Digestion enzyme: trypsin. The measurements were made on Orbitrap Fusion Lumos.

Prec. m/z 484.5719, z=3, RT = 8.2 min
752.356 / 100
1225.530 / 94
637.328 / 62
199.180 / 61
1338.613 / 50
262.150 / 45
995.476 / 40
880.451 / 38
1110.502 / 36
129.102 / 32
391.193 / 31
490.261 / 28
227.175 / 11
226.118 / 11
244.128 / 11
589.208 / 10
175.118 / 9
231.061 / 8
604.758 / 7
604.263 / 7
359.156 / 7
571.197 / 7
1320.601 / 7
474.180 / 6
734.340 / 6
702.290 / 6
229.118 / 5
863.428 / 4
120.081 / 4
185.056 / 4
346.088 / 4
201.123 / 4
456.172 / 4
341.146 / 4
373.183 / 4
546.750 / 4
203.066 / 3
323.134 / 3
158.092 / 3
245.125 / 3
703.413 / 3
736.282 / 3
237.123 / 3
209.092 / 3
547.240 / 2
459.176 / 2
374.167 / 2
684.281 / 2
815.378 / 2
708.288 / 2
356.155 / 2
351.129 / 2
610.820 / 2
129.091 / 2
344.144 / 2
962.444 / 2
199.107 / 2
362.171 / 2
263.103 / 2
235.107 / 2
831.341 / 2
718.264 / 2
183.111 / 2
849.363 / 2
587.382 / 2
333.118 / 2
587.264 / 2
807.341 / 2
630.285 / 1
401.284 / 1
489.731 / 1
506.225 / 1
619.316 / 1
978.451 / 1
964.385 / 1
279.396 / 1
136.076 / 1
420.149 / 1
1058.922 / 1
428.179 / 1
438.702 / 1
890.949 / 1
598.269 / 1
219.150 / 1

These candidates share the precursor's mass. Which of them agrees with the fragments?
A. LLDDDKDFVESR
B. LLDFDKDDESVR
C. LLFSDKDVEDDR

Choice A (LLDDDKDFVESR). Matching b and y ions: 14 for A, 7 for B and 5 for C.

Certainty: firm
What each peak is: Imm-F at 120.081; y1-NH3 at 158.092; y1 at 175.118; a2 at 199.180; internal LD-CO at 201.123; internal DD-CO at 203.066; b2 at 227.175; internal LD at 229.118; internal DD at 231.061; internal DF-CO at 235.107; y4-NH3^2 at 237.123; internal DK at 244.128; y2-NH3 at 245.125; y2 at 262.150; internal DF at 263.103; internal LDD at 344.144; internal DDD at 346.088; internal DDK at 359.156; internal DFV at 362.171; y3-H2O at 373.183; y3-NH3 at 374.167; y3 at 391.193; internal DDDK at 474.180; y8-NH3^2 at 489.731; y4 at 490.261; internal DKDF at 506.225; y9-H2O^2 at 546.750; y9-NH3^2 at 547.240; b10-NH3^2 at 587.264; y10-H2O^2 at 604.263; y10-NH3^2 at 604.758; y5-H2O at 619.316; b11-H2O^2 at 630.285; y5 at 637.328; y6-H2O at 734.340; y6 at 752.356; b7 at 815.378; y7-NH3 at 863.428; y7 at 880.451; b8 at 962.444; y8-NH3 at 978.451; y8 at 995.476; y9 at 1110.502; y10 at 1225.530; y11-H2O at 1320.601; y11 at 1338.613